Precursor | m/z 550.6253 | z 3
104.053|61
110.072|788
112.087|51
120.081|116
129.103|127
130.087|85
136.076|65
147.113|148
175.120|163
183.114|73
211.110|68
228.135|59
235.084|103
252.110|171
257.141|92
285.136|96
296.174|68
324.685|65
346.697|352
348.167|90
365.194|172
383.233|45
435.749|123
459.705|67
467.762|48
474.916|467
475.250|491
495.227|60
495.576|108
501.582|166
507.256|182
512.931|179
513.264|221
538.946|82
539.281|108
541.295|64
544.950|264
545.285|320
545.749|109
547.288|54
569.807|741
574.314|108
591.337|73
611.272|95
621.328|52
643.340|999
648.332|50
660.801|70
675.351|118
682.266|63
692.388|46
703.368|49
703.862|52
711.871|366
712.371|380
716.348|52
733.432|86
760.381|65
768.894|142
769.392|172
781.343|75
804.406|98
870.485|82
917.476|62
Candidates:
- INHFGFIET(+27.99)PYRK	25%
Assignments: 643.340: y10^2; 110.072: immonium H; 569.807: y9^2; 475.250: y11^3 M+1; 474.916: y11^3; 712.371: y11^2 M+1; 711.871: y11^2; 346.697: y5^2; 545.285: prec-NH3^3 M+1; 544.950: prec-NH3^3; 513.264: y12^3 M+1; 512.931: y12^3; 769.392: y12^2 M+1; 365.194: b3; 252.110: internal NH; 147.113: y1; 768.894: y12^2; 129.103: y1-H2O; 675.351: y5-NH3; 120.081: immonium F; 804.406: y6-NH3; 285.136: internal HF; 257.141: internal HF-CO; 348.167: b3-NH3; 130.087: y1-NH3; 211.110: b2-NH3; 760.381: y12-NH3^2; 136.076: immonium Y; 541.295: y8^2; 917.476: y7-NH3; 495.227: b4-NH3; 228.135: b2; 716.348: b6; 112.087: immonium R-NH3; 703.368: y11-NH3^2; 467.762: y7^2; 692.388: y5

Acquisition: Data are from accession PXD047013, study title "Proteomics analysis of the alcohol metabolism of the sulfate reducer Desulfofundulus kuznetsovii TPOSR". Species of origin: Desulfofundulus sp. TPOSR. Sample conditions: strain: TPOSR (DSM 110707); genome: GCF_011393055.1; material: cells; treatment: lactate (20 mM) as electron donor; time: mid-exponential phase. Digestion protease: trypsin. Measured on Orbitrap Exploris 480 (HCD).